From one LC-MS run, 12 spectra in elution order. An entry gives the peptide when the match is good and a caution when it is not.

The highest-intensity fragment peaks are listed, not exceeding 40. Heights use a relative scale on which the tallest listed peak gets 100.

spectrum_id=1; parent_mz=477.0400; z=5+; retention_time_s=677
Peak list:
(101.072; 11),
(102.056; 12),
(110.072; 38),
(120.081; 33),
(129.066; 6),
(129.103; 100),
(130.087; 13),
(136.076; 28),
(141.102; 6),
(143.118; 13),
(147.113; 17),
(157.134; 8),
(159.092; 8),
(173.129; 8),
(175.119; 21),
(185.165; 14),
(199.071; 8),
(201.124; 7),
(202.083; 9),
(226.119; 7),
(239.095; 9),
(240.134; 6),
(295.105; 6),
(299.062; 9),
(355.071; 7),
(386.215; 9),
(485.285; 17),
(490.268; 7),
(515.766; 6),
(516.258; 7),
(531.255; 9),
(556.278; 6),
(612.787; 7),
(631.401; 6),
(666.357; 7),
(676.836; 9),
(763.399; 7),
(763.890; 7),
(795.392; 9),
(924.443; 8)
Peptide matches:
1. KTQDQISN[Deamidated]IKYHEEFEKSR (confidence 30%)
2. KTQDQ[Deamidated]ISNIKYHEEFEKSR (confidence 30%)
3. KTQ[Deamidated]DQISNIKYHEEFEKSR (confidence 25%)
4. anything else (confidence 15%)
From protein: LIM and SH3 domain protein 1 (LASP1, Q14847) | Observed mass: 2380.164 Da
Fragment matches for the first candidate: imm. H = 110.07 | imm. F = 120.08 | imm. Y = 136.08 | y1 = 175.12 | imm. E = 102.06 | imm. Q = 101.07 | y10²⁺ = 676.84 | y8²⁺ = 531.26 | y7 = 924.44 | y5 = 666.36 | y9²⁺ = 612.79

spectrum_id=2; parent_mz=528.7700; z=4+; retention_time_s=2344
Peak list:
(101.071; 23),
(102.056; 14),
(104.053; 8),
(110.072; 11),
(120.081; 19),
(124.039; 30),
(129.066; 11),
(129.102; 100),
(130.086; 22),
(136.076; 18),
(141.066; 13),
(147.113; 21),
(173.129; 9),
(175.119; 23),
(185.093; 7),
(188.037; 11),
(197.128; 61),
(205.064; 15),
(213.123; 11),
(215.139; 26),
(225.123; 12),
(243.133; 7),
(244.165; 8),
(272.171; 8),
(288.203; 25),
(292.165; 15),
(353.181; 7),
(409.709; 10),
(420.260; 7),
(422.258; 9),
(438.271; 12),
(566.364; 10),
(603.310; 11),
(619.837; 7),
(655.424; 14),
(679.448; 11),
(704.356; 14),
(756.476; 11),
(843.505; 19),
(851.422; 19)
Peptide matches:
1. ELQEMDKDDESLIKYKK (confidence 90%)
From protein: Rho GDP-dissociation inhibitor 2 (ARHGDIB, P52566) | Observed mass: 2111.051 Da
Fragment matches: y1-H2O = 129.10 | a2 = 215.14 | imm. Q = 101.07 | y1-NH3 = 130.09 | y1 = 147.11 | imm. Y = 136.08 | a1 = 102.06 | b2-H2O = 225.12 | y3 = 438.27 | y5 = 679.45 | y4 = 566.36 | imm. M = 104.05 | b3-H2O = 353.18 | b2 = 243.13 | y10²⁺ = 619.84 | y3-H2O = 420.26

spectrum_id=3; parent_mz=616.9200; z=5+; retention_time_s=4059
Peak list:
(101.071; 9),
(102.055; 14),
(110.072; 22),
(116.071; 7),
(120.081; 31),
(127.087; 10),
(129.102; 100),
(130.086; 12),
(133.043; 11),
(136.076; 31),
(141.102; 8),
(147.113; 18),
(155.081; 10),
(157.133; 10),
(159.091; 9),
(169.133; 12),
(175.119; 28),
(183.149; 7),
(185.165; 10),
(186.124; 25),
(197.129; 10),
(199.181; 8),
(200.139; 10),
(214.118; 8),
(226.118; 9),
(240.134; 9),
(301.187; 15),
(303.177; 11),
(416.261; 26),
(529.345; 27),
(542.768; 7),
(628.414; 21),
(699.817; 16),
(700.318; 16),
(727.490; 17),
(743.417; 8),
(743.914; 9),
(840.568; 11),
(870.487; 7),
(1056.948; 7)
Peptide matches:
1. KKGEDEDKGPPC[Carbamidomethyl]GPVNC[Carbamidomethyl]NEKIVVLLQR isolated at M+1 (confidence 85%)
2. anything else (confidence 15%)
From protein: Proteasome activator complex subunit 1 (PSME1, Q06323) | Observed mass: 3079.564 Da (M+1 peak)
Fragment matches: b2²⁺ = 129.10 | y1 = 175.12 | y4 = 529.35 | y3 = 416.26 | internal KG = 186.12 | y5 = 628.41 | y6 = 727.49 | b13²⁺+i = 700.32 | b13²⁺ = 699.82 | imm. E = 102.06 | internal PV-CO = 169.13 | y7 = 840.57 | y2 = 303.18 | imm. C(cam) = 133.04 | internal GP = 155.08 | internal GP-CO = 127.09 | internal PV = 197.13 | imm. Q = 101.07 | y12²⁺+i = 743.91 | internal VN = 214.12 | y12²⁺ = 743.42 | b10²⁺ = 542.77

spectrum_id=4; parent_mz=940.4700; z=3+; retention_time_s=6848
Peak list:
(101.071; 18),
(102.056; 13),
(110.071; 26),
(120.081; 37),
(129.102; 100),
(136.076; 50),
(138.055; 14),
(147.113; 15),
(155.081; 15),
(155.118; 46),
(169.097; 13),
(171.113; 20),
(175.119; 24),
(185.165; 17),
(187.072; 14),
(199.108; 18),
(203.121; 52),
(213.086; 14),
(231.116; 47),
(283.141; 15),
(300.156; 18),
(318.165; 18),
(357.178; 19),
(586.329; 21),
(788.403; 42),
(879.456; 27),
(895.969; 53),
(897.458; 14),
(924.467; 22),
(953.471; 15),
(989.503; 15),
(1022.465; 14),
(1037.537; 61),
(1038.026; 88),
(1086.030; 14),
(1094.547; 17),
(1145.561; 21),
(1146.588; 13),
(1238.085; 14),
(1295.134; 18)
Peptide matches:
1. VMLGETNPADSKPGTIRGDFC[Carbamidomethyl]IQVGR isolated at M+1 (confidence 75%)
2. VMLGETN[Deamidated]PADSKPGTIRGDFC[Carbamidomethyl]IQVGR (confidence 10%)
Observed mass: 2818.388 Da (M+1 peak)
Fragment matches for the first candidate: y19²⁺ = 1037.54 | y16²⁺ = 895.97 | a2 = 203.12 | b2 = 231.12 | y14²⁺ = 788.40 | imm. F = 120.08 | y7 = 879.46 | y1 = 175.12 | internal LGE = 300.16 | imm. Q = 101.07 | y20²⁺ = 1094.55 | internal NPA = 283.14 | y17²⁺ = 953.47 | y20-NH3²⁺ = 1086.03 | y23²⁺ = 1238.09 | imm. E = 102.06

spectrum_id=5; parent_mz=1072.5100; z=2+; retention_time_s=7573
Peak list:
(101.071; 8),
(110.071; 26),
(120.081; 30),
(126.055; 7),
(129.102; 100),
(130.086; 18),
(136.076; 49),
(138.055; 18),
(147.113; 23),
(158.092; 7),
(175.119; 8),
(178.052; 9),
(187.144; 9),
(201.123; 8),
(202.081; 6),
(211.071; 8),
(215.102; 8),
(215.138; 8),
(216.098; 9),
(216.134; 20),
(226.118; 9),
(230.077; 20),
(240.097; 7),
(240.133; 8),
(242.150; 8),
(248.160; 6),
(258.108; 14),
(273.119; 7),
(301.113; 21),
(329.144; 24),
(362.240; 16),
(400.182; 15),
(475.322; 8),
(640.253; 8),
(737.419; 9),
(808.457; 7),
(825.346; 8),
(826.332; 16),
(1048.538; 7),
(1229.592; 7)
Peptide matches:
1. QTIDNSQGAYQ[Deamidated]EAFDISKK (confidence 45%)
2. QTIDNSQ[Deamidated]GAYQEAFDISKK (confidence 15%)
3. QTIDN[Deamidated]SQGAYQEAFDISKK (confidence 15%)
4. Q[Deamidated]TIDNSQGAYQEAFDISKK (confidence 10%)
From protein: 14-3-3 protein theta (YWHAQ, P27348) | Observed mass: 2143.005 Da
Fragment matches for the first candidate: y1-H2O = 129.10 | imm. Y = 136.08 | imm. F = 120.08 | y1 = 147.11 | y1-NH3 = 130.09 | y3 = 362.24 | y6 = 737.42 | y4 = 475.32 | a1 = 101.07 | y10 = 1229.59 | y9-H2O = 1048.54 | y7 = 808.46 | internal SQG = 273.12

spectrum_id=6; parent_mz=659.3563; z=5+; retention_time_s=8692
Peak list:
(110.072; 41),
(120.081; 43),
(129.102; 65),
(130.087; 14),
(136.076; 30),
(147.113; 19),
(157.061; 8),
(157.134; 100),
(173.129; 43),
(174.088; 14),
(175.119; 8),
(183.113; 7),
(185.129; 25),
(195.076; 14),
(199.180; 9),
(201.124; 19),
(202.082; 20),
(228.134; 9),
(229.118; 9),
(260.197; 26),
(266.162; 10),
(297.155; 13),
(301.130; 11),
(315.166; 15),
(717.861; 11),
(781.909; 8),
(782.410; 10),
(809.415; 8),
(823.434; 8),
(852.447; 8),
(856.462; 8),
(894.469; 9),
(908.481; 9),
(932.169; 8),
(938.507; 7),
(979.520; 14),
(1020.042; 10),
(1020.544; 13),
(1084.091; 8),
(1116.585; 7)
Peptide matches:
1. ALNSIIDVYHKYSLIKGNFHAVYRDDLK (confidence 99%)
From protein: Protein S100-A8 (S100A8, P05109) | Observed mass: 3291.745 Da
Fragment matches: a2 = 157.13 | y1-H2O = 129.10 | imm. F = 120.08 | internal SI-CO = 173.13 | imm. H = 110.07 | imm. Y = 136.08 | y2 = 260.20 | b2 = 185.13 | internal NS = 202.08 | y1 = 147.11 | internal SI = 201.12 | y5-NH3²⁺ = 315.17 | y8 = 979.52 | y1-NH3 = 130.09 | internal NS-CO = 174.09 | y17²⁺+i = 1020.54 | internal YH = 301.13 | y12²⁺ = 717.86 | y13²⁺+i = 782.41 | y17²⁺ = 1020.04 | internal HK = 266.16 | y7 = 908.48 | internal ID = 229.12 | y22³⁺ = 894.47 | internal LN = 228.13 | y13²⁺ = 781.91 | y6 = 809.42 | y23³⁺ = 932.17 | y18²⁺ = 1084.09 | internal SI-H2O = 183.11 | y9 = 1116.59 | y16²⁺ = 938.51

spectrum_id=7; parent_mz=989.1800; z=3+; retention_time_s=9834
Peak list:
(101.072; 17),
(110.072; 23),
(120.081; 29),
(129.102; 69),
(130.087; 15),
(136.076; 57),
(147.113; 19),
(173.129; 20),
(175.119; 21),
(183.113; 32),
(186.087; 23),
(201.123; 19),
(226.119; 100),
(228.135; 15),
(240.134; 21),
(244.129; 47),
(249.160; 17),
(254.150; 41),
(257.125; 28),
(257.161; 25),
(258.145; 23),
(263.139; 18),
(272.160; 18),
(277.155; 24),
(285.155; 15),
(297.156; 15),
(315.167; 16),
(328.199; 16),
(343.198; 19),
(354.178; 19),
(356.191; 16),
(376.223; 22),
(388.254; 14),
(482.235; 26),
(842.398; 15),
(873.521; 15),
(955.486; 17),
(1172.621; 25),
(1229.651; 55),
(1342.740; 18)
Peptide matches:
1. GSVAGGAVYLVYDQELLGPSDKSQAALQK isolated at M+1 (confidence 75%)
2. GSVAGGAVYLVYDQ[Deamidated]ELLGPSDKSQAALQK (confidence 15%)
From protein: MICOS complex subunit MIC13 (MICOS13, Q5XKP0) | Observed mass: 2964.518 Da (M+1 peak)
Fragment matches for the first candidate: b3-H2O = 226.12 | y1-H2O = 129.10 | imm. Y = 136.08 | y12 = 1229.65 | b3 = 244.13 | internal AGGA = 257.13 | b7-H2O = 482.24 | y11 = 1172.62 | y2-H2O = 257.16 | internal YL = 277.16 | internal AGG = 186.09 | y2-NH3 = 258.15 | internal VYL = 376.22 | y1 = 147.11 | b5-H2O = 354.18 | internal VY = 263.14 | y13 = 1342.74 | imm. Q = 101.07 | internal YL-CO = 249.16 | b4 = 315.17 | y1-NH3 = 130.09 | y8 = 873.52 | internal VAG = 228.14 | b4-H2O = 297.16 | internal VAGG = 285.16 | y3 = 388.25

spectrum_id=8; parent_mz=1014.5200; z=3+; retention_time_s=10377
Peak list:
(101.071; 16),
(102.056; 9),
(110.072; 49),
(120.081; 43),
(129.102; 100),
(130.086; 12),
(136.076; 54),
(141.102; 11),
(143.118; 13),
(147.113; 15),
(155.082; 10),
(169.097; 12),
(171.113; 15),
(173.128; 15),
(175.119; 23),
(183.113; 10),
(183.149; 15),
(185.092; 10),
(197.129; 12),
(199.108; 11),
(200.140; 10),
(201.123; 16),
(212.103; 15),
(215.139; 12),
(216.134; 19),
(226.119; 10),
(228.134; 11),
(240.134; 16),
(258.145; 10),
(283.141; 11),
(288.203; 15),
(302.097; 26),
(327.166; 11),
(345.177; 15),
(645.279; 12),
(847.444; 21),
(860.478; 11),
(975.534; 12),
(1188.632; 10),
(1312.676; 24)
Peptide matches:
1. SKELTTEIDNNIEQISSYKSEITELR isolated at M+1 (confidence 85%)
2. anything else (confidence 15%)
From protein: Keratin, type I cytoskeletal 10 (KRT10, P13645) | Observed mass: 3040.538 Da (M+1 peak)
Fragment matches: imm. Y = 136.08 | y11 = 1312.68 | y1 = 175.12 | y7 = 847.44 | b2 = 216.13 | imm. Q = 101.07 | y2 = 288.20 | b3 = 345.18 | b3-H2O = 327.17 | b2-NH3 = 199.11 | imm. E = 102.06

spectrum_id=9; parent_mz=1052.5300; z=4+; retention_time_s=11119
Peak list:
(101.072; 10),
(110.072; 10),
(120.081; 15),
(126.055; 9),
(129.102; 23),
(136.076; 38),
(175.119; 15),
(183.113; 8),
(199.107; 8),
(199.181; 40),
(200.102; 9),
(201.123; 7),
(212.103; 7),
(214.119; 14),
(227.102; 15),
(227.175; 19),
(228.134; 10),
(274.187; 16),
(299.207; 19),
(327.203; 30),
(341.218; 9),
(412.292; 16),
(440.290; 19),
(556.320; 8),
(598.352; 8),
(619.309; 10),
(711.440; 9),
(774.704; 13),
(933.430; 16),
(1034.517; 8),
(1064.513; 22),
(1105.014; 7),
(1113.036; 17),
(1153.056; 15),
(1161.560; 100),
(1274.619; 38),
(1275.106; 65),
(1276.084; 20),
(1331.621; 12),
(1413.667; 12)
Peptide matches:
1. ILGGVISAISEAAAQYNPEPPPPRTHYSNIEANESEEVR isolated at M+1 (confidence 85%)
2. anything else (confidence 15%)
From protein: Calpain small subunit 1 (CAPNS1, P04632) | Observed mass: 4206.091 Da (M+1 peak)
Fragment matches: y20²⁺ = 1161.56 | a2 = 199.18 | imm. Y = 136.08 | y22²⁺ = 1274.62 | internal LGGV = 327.20 | y18²⁺ = 1064.51 | b5 = 440.29 | b2 = 227.18 | y19²⁺ = 1113.04 | a5 = 412.29 | y8 = 933.43 | y2 = 274.19 | internal PE = 227.10 | y20-NH3²⁺ = 1153.06 | y1 = 175.12 | internal GGV = 214.12 | y20³⁺ = 774.70 | y23²⁺ = 1331.62 | imm. H = 110.07 | imm. Q = 101.07 | internal NI = 228.13 | y5 = 619.31 | internal AQ = 200.10 | b4 = 341.22 | b8 = 711.44 | internal PE-CO = 199.11 | internal IS-H2O = 183.11 | internal IS = 201.12 | internal NP = 212.10

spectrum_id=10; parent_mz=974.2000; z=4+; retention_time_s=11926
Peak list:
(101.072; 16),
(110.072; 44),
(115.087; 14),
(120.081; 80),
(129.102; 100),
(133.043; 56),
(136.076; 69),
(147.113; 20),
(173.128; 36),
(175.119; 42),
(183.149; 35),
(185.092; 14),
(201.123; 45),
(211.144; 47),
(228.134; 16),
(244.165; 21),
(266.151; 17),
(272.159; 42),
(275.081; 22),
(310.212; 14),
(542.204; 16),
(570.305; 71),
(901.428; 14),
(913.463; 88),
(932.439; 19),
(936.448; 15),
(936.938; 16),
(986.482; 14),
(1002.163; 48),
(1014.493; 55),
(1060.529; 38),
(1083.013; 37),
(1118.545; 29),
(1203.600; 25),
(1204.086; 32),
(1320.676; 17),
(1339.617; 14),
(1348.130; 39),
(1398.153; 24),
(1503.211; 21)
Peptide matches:
1. GGIC[Carbamidomethyl]N[Deamidated]GDGGTPLVC[Carbamidomethyl]EGLAHGVASFSLGPC[Carbamidomethyl]GRGPDFFTR (confidence 85%)
2. anything else (confidence 15%)
From protein: Azurocidin (AZU1, P20160) | Observed mass: 3892.771 Da
Fragment matches: imm. F = 120.08 | y4 = 570.31 | imm. C(cam) = 133.04 | y19²⁺ = 1014.49 | y28³⁺ = 1002.16 | imm. H = 110.07 | y1 = 175.12 | y25²⁺ = 1348.13 | y21²⁺ = 1118.55 | y23²⁺ = 1203.60 | b6-H2O = 542.20 | b3 = 228.13 | y17²⁺ = 936.45 | y25-NH3²⁺ = 1339.62 | internal PLV = 310.21

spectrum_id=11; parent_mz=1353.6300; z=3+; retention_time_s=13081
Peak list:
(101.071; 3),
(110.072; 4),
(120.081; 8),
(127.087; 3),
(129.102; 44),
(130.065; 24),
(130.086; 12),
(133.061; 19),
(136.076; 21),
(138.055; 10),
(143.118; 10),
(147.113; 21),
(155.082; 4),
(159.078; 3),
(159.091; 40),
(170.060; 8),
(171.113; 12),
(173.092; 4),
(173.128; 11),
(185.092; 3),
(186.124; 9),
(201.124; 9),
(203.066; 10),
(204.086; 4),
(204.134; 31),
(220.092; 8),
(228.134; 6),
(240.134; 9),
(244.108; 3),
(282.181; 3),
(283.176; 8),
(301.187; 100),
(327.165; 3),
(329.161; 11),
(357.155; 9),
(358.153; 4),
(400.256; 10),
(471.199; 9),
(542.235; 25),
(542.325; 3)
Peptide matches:
1. MAGWNAYIDNLM[Oxidation]ADGTC[Carbamidomethyl]QDAAIVGYKDSPSVWAAVPGK (confidence 35%)
2. M[Oxidation]AGWNAYIDNLMADGTC[Carbamidomethyl]QDAAIVGYKDSPSVWAAVPGK (confidence 20%)
3. anything else (confidence 45%)
Observed mass: 4057.868 Da
Fragment matches for the first candidate: y3 = 301.19 | y1-H2O = 129.10 | imm. W = 159.09 | y2 = 204.13 | imm. Y = 136.08 | y1 = 147.11 | internal AV = 171.11 | y1-NH3 = 130.09 | internal WAA = 329.16 | internal AV-CO = 143.12 | internal DS = 203.07 | y4 = 400.26 | y2-H2O = 186.12 | y3-H2O = 283.18 | internal NL = 228.13 | internal GWN = 358.15 | internal PG = 155.08 | imm. Q = 101.07 | internal GW = 244.11 | internal GT = 159.08 | internal SP = 185.09 | internal PG-CO = 127.09 | y6 = 542.33

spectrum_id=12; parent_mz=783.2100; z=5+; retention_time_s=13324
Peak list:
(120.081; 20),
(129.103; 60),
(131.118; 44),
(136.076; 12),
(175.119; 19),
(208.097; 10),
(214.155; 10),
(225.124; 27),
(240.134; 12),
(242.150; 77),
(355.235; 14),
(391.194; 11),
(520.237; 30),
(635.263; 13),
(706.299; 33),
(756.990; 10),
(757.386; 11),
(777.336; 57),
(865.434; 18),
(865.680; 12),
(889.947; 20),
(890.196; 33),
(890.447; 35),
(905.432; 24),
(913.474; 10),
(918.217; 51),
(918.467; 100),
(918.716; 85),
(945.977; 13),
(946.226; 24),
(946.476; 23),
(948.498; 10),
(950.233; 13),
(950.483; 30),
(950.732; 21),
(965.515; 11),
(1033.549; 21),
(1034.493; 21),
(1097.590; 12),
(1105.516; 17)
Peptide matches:
1. IQLVEEELDRAQERLATALQKLEEAEKAADESER isolated at M+1 (confidence 90%)
Observed mass: 3911.014 Da (M+1 peak)
Fragment matches: b2 = 242.15 | y7 = 777.34 | y6 = 706.30 | y4 = 520.24 | b2-NH3 = 225.12 | y8 = 905.43 | b18²⁺ = 1033.55 | y1 = 175.12 | y10 = 1105.52 | b3 = 355.24 | y5 = 635.26 | y3 = 391.19 | a2 = 214.16

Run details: Biological source: Homo sapiens. Primary human peripheral blood mononuclear cells were activated inflammatorily, and some were further treated with dexamethasone to study proteome changes caused by inflammation and counter-regulation by the drug. This dataset holds the cytoplasmic protein fractions of stimulated cells from three donors, each measured in several parts with duplicate injections. The protease here was trypsin. Acquired with HCD fragmentation.